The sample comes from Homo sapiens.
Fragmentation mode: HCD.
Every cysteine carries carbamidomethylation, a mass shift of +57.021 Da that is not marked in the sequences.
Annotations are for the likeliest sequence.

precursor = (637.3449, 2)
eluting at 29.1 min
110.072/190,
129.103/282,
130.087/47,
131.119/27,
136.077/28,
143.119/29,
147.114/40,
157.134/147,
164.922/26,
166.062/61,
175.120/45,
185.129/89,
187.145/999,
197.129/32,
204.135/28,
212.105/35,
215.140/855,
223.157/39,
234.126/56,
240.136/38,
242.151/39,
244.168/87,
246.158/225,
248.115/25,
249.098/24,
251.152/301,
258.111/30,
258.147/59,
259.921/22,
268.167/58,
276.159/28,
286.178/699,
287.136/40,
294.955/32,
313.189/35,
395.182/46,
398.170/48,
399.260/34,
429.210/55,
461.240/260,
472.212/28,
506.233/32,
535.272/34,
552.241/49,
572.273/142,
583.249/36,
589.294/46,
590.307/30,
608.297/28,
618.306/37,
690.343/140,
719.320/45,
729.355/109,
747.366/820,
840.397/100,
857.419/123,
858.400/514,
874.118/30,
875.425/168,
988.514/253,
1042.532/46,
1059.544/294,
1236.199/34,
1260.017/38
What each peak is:
129.103	y1-H2O
130.087	y1-NH3
147.114	y1
157.134	internal LA-CO
185.129	internal LA
187.145	a2
197.129	b2-H2O
215.140	b2
242.151	internal LQ
258.111	internal QE
258.147	y2-H2O
268.167	b3-H2O
276.159	y2
286.178	b3
287.136	internal QGT
313.189	internal ALQ
399.260	b4
429.210	y8-H2O^2+
461.240	y4
572.273	y5-NH3
589.294	y5
690.343	y6
729.355	y7-H2O
747.366	y7
857.419	y8-H2O
858.400	y8-NH3
875.425	y8
988.514	y9
1042.532	y10-NH3
1059.544	y10
Possible peptides:
  TLALQGTQGQEK - 99%
Mods: none; Chemical formula: C53H92N16O20; Precursor mass error: +6.2 ppm; Explained intensity: 77%; Neutral mass: 1272.675 Da